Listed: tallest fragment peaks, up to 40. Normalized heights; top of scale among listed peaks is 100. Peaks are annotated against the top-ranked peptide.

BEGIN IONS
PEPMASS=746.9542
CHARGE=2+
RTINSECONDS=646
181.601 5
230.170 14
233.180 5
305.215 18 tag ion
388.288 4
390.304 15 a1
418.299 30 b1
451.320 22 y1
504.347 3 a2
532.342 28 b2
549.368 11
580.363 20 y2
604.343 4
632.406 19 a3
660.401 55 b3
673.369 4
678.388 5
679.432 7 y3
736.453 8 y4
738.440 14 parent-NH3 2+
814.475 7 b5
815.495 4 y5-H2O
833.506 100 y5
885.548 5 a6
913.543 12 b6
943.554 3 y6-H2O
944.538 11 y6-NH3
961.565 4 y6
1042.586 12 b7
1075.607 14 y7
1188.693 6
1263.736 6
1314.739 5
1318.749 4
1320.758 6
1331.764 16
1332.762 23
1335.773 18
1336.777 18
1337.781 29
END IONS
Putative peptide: [+304.2071]-LNQPGVEK[+304.2071]
Confidence: 0.99
Precursor mass error: +2.2 ppm
Explained intensity: 69%
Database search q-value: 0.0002
Residues the ladder does not order: none

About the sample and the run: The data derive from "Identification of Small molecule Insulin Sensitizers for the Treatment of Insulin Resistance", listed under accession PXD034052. Sample source (organism): Mus musculus. Sample conditions: multiplex: pooled TMTpro-16plex channels of mixed experimental conditions. Digestion protease: trypsin. Instrument = Orbitrap Eclipse; fragmentation = HCD.